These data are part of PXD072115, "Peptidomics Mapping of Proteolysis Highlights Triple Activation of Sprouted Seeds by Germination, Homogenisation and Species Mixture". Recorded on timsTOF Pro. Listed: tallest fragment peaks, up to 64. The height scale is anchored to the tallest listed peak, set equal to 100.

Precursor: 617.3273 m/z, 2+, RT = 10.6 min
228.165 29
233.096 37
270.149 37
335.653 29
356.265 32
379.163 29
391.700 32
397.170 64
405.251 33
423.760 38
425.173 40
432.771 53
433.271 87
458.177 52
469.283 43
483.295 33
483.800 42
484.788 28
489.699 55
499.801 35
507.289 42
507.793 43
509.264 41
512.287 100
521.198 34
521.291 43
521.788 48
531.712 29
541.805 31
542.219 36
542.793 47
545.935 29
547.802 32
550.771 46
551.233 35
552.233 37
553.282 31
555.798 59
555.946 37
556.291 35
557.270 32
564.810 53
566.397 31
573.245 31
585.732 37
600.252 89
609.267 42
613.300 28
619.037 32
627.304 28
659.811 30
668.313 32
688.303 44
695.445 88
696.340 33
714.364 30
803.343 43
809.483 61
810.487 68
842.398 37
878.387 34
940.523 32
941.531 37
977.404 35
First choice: VKKPIENMTSS (99%)
Theoretical neutral mass: 1232.6435 Da
Mass error: -2.8 ppm
Intensity explained: 28%
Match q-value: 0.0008
From protein: Seed biotin-containing protein SBP65 (LOC101504303, A0A1S2XET4)
Organism: Cicer arietinum
Neutral mass: 1232.640 Da
Ions assigned: 356.265: b3, 405.251: b7++, 425.173: y4, 512.287: b9-H2O++, 521.198: y5-H2O, 521.291: b9++, 521.788: b9++ isotope, 555.798: b10-H2O++, 556.291: b10-NH3++, 564.810: b10++, 566.397: b5, 695.445: b6, 809.483: b7, 878.387: y8, 940.523: b8, 941.531: b8 isotope